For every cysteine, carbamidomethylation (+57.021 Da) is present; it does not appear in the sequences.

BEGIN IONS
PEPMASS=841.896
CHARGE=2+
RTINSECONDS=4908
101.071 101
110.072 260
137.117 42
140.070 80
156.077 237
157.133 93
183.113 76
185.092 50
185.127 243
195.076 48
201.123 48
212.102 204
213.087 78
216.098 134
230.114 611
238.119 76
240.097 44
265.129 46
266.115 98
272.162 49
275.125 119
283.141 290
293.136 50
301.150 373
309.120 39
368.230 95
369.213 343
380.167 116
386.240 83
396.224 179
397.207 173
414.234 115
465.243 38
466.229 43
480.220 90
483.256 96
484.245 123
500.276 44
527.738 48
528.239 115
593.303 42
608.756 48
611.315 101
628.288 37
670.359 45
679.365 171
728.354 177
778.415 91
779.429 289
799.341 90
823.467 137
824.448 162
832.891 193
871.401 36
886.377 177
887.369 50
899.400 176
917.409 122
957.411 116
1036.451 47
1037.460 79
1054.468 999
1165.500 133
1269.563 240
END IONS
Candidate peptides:
* QTAISQPASGNTFSHH (confidence 99%)
Molecular formula: C71H107N23O25 | Monoisotopic mass: 1681.7808 Da | Backbone bonds with an ion: 11 of 15 | Source protein: Ubiquitin-associated protein 2-like (UBAP2L, Q14157) | Position in protein: 321-336
Assignments:
1054.468 y10
230.114 b2
301.150 b3
283.141 b3-H2O
110.072 imm H
185.127 internal-AI
1269.563 y12
156.077 y1
212.102 b2-H2O
832.891 p-H2O^2+
396.224 b4-H2O
886.377 y8
397.207 b4-NH3
216.098 internal-SQ
1165.500 y11-NH3
484.245 b5-NH3
275.125 y2-H2O
380.167 y3
957.411 y9
528.239 internal-PASGNT
414.234 b4
101.071 a1
611.315 b6-H2O
483.256 b5-H2O
157.133 internal-AI-CO
799.341 y7
386.240 a4
213.087 b2-NH3
183.113 internal-IS-H2O
293.136 y2
272.162 internal-AIS
201.123 internal-IS
527.738 y10^2+
1036.451 y10-H2O
628.288 y5

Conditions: Sample origin: Homo sapiens. Conditions of this sample: material: formalin-fixed paraffin-embedded tumor tissue; clinical group: diffuse large B-cell lymphoma; mixed: patient tumor and super-SILAC cell line standard; extract: tryptic peptides, strong anion exchange fractionation. Tandem mass spectra were obtained by HCD.